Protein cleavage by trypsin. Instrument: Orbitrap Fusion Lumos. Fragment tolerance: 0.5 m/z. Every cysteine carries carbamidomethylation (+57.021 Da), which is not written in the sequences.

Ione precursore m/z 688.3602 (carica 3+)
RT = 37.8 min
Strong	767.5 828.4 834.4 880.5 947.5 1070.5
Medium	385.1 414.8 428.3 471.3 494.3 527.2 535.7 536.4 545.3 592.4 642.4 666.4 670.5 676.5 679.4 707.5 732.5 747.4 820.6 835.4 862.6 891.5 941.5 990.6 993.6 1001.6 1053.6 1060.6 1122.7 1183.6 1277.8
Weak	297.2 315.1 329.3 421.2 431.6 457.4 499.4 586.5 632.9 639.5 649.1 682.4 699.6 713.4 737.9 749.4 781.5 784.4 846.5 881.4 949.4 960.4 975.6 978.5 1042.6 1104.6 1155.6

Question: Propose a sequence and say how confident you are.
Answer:
* QRLEDADIEILTGDFISK [very high, 99%]

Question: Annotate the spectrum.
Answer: {"494.3": "y4", "666.4": "y6", "767.5": "y7", "880.5": "y8", "993.6": "y9", "1122.7": "y10", "642.4": "b5", "713.4": "b6", "828.4": "b7", "414.8": "b7 2+", "941.5": "b8", "471.3": "b8 2+", "1070.5": "b9", "535.7": "b9 2+", "1183.6": "b10", "592.4": "b10 2+", "649.1": "b11 2+", "699.6": "b12 2+", "329.3": "y3-H2O", "749.4": "y7-H2O", "862.6": "y8-H2O", "975.6": "y9-H2O", "1104.6": "y10-H2O", "1053.6": "b9-NH3", "499.4": "a4", "881.4": "y8 isotope"}

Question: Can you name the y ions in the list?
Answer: y4, y6, y7, y8, y9 and y10.